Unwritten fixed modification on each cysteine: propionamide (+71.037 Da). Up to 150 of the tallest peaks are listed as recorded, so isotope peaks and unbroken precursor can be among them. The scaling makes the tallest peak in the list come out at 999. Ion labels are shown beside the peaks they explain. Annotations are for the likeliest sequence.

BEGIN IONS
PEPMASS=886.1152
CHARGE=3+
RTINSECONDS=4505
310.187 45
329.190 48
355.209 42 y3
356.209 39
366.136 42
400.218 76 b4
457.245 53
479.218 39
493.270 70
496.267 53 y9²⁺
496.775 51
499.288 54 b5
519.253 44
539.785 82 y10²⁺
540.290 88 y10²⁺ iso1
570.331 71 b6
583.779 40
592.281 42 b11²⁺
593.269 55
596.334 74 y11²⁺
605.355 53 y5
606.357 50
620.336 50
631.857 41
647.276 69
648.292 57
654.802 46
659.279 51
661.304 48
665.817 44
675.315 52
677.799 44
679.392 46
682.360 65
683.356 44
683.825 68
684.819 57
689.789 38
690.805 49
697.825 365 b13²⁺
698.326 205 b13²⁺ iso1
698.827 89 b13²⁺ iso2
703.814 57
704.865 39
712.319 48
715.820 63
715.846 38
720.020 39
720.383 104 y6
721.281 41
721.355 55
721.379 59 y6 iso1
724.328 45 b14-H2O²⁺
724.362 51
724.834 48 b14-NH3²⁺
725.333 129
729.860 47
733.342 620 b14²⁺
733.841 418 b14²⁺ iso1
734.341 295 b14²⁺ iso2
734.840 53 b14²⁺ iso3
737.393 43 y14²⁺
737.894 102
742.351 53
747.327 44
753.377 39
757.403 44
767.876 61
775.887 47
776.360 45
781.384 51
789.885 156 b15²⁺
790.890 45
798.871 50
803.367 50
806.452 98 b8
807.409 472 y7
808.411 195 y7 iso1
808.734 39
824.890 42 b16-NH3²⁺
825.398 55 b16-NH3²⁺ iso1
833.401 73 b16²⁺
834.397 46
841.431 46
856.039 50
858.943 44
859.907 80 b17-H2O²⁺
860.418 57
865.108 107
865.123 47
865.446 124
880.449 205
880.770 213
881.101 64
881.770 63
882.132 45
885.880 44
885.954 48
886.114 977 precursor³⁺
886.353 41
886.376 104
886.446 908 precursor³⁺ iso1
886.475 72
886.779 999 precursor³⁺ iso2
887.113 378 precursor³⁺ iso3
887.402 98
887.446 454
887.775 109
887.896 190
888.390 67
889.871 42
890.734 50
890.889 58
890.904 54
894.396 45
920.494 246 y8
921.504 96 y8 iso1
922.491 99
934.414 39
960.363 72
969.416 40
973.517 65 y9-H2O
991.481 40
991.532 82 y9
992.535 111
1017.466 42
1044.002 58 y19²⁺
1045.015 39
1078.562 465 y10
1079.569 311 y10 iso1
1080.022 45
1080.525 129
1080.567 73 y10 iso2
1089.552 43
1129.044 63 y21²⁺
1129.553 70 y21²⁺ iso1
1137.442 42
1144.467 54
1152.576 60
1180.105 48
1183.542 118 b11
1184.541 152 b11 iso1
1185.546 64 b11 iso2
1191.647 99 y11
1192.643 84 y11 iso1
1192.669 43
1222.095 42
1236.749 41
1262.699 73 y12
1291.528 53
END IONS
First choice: LTNAVAHVDDM[+15.9949]PNALSALSDLHAHK
Certainty: very high, 99%
Other candidates: nothing close
Elemental formula: C113H182N34O38S
Theoretical neutral mass: 2655.3075 Da
Mass error: +6.1 ppm
Matched intensity: 60%
Bonds covered: 14 of 24
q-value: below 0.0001
From protein: Hemoglobin subunit alpha (HBA1, P69905)
Organism: Homo sapiens

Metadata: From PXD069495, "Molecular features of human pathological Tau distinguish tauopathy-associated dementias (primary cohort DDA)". Sample species: Homo sapiens. The peptides result from digestion with trypsin. Measurements were performed with timsTOF Pro as the instrument.